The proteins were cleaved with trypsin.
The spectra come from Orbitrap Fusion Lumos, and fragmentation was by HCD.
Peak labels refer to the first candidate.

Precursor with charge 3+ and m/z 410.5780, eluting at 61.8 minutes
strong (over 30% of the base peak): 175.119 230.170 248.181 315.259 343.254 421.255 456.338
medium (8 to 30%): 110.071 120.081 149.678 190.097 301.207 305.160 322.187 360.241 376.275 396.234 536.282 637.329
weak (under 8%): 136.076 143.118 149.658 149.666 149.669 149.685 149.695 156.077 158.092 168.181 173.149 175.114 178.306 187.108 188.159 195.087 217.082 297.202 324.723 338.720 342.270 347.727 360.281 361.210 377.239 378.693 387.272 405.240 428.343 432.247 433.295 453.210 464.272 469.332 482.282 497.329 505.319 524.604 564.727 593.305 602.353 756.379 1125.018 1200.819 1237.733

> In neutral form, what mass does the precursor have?
1228.712 Da, found by subtracting 1.00728 from the m/z and multiplying the difference by 3.

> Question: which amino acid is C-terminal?
Arginine, i.e. R.

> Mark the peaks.
- y1 +R, 175.119
- y2 +F, 322.187
- y3 +V, 421.255
- y4 +D, 536.282
- y5 +T, 637.329
- b1 +(+229.16)-I, 343.254
- b2 +I, 456.338
- b3++ +H, 297.202
- b4++ +T, 347.727
- b5++ +D, 405.240
- y1-NH3, 158.092
- y2-NH3, 305.160
- y6-H2O, 756.379
- y6-H2O++, 378.693
- b4-H2O++, 338.720
- b5-H2O++, 396.234
- a1, 315.259
- a2, 428.343
- int(TD), 217.082
- int(HTDV), 453.210
- immonium H, 110.071
- immonium F, 120.081
- cleaved tag, 230.170

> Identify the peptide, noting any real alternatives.
(+229.16)-IIHTDVFR
Match confidence: 99%